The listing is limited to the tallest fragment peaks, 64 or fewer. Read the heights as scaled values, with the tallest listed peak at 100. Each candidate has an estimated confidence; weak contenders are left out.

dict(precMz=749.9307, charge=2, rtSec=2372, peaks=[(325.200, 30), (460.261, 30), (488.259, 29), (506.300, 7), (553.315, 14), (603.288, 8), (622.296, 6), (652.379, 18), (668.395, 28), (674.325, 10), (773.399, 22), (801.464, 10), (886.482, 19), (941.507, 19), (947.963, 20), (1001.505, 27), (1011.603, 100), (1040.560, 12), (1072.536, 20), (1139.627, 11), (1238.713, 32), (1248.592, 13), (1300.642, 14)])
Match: YPGGLPLGWVVVNK (99%)
Modified residues: none; Precursor error: +8.3 ppm; Cleavages seen: 6 of 13; Order not fixed by the main ion series: P2-L5, P6-L7, G8-V10, N13-K14
Peak labels:
* 488.259 = b5+
* 506.300 = y9++
* 553.315 = int PLGWV
* 668.395 = y13++
* 801.464 = y7+
* 1011.603 = y9+
* 1040.560 = b10+
* 1139.627 = b11+
* 1238.713 = b12+

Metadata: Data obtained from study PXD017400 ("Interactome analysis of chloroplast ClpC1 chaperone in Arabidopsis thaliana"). Organism of origin: Arabidopsis thaliana. Sample conditions: material: rosette leaf, StrepTactin affinity eluate. Enzyme: trypsin. What were the spectra measured on? Q Exactive.